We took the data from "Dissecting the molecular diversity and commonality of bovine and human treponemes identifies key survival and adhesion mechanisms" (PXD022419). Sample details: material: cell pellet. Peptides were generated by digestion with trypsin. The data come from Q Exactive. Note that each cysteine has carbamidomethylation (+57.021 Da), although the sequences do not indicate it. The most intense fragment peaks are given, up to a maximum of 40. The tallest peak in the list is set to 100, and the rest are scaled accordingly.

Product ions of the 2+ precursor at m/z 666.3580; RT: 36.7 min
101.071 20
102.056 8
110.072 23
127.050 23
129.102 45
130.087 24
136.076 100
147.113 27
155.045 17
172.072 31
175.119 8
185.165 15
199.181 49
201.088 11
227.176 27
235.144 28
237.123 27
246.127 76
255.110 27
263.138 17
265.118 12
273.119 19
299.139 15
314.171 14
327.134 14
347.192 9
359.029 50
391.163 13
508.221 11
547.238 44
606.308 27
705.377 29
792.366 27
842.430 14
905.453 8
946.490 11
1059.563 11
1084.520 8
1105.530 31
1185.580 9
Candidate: IIAEIGVQSCNK - 0.90
PTMs: only the fixed ones
Molecular formula: C56H98N16O19S
Calculated mass: 1330.6915 Da
Error: +7.5 ppm
Intensity explained: 31%
Bond coverage: 5 of 11
From protein: Methyltransferase type 12 domain-containing protein (HMPREF9195_01600, A0AA87NQD5)
Neutral mass: 1330.701 Da
Order not shown by the fragments: A3-E4, G6-Q8, S9-N11
Marked peaks: 199.181 -> a2 | 129.102 -> y1-H2O | 1105.530 -> y10 | 147.113 -> y1 | 227.176 -> b2 | 792.366 -> y7 | 130.087 -> y1-NH3 | 101.071 -> imm Q | 314.171 -> int(IAE) | 508.221 -> y4 | 1185.580 -> b11 | 102.056 -> imm E | 905.453 -> y8